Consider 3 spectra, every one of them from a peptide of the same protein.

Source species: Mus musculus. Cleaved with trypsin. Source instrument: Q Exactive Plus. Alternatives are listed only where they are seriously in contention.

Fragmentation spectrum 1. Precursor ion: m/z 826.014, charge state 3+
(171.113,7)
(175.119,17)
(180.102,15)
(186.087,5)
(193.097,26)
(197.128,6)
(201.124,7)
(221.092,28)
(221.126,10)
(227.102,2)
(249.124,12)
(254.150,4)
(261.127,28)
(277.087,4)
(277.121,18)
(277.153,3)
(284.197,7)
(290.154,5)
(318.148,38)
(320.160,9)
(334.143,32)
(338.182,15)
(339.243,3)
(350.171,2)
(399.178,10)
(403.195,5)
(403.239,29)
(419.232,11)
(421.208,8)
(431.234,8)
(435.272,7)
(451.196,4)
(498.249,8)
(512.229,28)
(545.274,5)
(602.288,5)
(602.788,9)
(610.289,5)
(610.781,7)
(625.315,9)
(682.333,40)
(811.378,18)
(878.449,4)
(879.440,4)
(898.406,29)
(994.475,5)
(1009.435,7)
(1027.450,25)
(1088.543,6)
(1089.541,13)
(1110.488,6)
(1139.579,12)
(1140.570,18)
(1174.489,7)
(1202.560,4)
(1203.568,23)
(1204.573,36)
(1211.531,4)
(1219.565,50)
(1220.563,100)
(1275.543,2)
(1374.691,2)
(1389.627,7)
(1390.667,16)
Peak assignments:
175.119  y1
193.097  a2
221.092  b2
320.160  b3
338.182  y2
350.171  int TFT
403.195  b4-H2O
421.208  b4
512.229  y3
625.315  y4
682.333  y5
811.378  y6
898.406  y7
1009.435  y8-H2O
1027.450  y8
1110.488  y9-CH4SO
1174.489  y9
1211.531  y10-CH4SO
1275.543  y10
Proposed sequence: GYVTFTSSDENTM[+15.9949]ESEGLC[+71.0371]YR
Confidence: 90%
Other contenders: -

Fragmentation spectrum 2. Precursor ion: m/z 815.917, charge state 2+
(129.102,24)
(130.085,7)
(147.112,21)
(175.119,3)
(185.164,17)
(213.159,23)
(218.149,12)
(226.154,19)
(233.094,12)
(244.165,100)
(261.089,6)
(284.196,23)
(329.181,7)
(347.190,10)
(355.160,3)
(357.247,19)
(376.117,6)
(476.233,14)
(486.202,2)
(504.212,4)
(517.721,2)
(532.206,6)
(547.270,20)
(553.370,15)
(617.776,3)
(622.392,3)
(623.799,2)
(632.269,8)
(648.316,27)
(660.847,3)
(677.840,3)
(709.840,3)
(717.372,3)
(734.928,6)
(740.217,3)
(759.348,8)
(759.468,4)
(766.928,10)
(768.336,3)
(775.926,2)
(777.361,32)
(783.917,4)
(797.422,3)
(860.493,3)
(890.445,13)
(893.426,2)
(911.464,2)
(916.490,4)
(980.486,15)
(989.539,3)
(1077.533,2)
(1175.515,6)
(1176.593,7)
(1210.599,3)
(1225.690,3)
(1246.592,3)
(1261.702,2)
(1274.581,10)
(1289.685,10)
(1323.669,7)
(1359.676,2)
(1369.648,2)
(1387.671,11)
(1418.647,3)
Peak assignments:
129.102  y1-H2O
130.085  y1-NH3
147.112  y1
185.164  a2
213.159  b2
226.154  y2-H2O
244.165  y2
284.196  b3
357.247  y3
553.370  y5
617.776  y10(2+)
622.392  y6-H3PO4
660.847  y12-H3PO4(2+)
677.840  y12-CH4SO(2+)
709.840  y12(2+)
766.928  p-H3PO4(2+)
783.917  p-CH4SO(2+)
860.493  y8-H3PO4
911.464  b8
980.486  b9-H3PO4
989.539  y9-H3PO4
1077.533  b10-H3PO4
1175.515  b10
1176.593  b11-H3PO4
1246.592  a11
1274.581  b11
1289.685  b12-H3PO4
1323.669  b12-CH4SO
1359.676  a12
1369.648  b12-H2O
1387.671  b12
Proposed sequence: IVALM[+15.9949]ETHS[+79.9663]PVLPK
Confidence: 98%
Other contenders: -

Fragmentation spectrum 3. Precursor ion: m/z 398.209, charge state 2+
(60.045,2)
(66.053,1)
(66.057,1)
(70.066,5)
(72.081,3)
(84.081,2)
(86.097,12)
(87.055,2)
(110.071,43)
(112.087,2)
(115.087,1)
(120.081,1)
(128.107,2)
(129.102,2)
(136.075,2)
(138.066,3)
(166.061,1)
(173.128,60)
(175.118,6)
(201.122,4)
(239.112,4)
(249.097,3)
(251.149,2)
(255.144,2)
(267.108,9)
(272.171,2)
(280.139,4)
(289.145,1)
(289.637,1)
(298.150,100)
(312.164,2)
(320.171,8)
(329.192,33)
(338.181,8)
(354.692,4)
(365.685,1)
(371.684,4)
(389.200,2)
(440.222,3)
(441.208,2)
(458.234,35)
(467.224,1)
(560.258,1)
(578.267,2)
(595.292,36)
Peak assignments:
60.045  a1
70.066  imm(P)
86.097  imm(L/I)
110.071  imm(H)
112.087  imm(R-NH3)
173.128  a2
175.118  y1
201.122  b2
239.112  int HE-CO
249.097  int HE-H2O
251.149  int IH
255.144  y2-NH3
267.108  int HE
272.171  y2
289.145  y5-H2O(2+)
289.637  y5-NH3(2+)
298.150  y5(2+)
312.164  y3-NH3
320.171  b3-H2O
329.192  y3
338.181  b3
354.692  y6(2+)
389.200  p-H2O(2+)
440.222  y4-H2O
441.208  y4-NH3
458.234  y4
467.224  b4
578.267  y5-NH3
595.292  y5
Proposed sequence: SIHEGPR
Confidence: 99%
Other contenders: -

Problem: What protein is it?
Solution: Ankyrin repeat and SAM domain-containing protein 3 (Anks3, Q9CZK6).

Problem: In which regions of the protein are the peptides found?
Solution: IVALMETHSPVLPK (217-230), SIHEGPR (264-270), GYVTFTSSDENTMESEGLCYR (295-315).

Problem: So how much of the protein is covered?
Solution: 42 of its 655 residues (6%).